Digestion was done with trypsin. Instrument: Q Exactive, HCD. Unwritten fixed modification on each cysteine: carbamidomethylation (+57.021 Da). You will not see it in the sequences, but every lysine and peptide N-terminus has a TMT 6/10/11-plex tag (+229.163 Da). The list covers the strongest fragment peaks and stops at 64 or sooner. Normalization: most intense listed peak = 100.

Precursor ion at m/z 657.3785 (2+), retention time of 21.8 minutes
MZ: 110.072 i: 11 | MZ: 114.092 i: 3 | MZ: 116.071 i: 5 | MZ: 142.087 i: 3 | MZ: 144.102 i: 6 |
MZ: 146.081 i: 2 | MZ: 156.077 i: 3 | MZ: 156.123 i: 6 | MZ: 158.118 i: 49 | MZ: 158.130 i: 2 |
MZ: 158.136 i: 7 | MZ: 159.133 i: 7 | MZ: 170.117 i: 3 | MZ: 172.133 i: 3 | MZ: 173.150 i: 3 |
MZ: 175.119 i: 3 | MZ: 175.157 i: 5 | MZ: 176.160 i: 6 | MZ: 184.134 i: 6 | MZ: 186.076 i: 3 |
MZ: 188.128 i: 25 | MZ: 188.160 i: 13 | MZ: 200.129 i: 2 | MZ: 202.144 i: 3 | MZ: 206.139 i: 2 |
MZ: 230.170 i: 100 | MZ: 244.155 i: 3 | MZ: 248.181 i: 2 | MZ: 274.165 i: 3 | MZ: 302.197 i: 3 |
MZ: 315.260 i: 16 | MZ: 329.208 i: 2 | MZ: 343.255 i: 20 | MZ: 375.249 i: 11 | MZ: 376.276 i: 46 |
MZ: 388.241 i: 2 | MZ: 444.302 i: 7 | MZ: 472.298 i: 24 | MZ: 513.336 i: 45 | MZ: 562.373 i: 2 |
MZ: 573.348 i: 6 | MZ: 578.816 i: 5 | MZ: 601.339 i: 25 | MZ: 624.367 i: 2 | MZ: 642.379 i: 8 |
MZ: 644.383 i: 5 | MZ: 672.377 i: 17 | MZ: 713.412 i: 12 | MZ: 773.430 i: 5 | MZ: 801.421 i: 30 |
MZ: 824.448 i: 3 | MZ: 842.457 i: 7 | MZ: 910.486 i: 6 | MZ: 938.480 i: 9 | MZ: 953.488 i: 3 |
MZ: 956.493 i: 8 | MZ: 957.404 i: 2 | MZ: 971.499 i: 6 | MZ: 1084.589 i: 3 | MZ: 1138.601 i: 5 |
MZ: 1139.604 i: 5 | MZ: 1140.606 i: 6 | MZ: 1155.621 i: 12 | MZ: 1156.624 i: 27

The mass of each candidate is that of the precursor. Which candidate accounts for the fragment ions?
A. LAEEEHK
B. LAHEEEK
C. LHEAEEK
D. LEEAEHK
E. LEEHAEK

Answer D: LEEAEHK.

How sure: very high, 99%
Annotation:
376.276  y1 +K
513.336  y2 +H
642.379  y3 +E
713.412  y4 +A
842.457  y5 +E
971.499  y6 +E
343.255  b1 +L
472.298  b2 +E
601.339  b3 +E
672.377  b4 +A
801.421  b5 +E
938.480  b6 +H
624.367  y3-H2O
824.448  y5-H2O
953.488  y6-H2O
315.260  a1
444.302  a2
573.348  a3
644.383  a4
773.430  a5
910.486  a6
110.072  immonium H
230.170  cleaved tag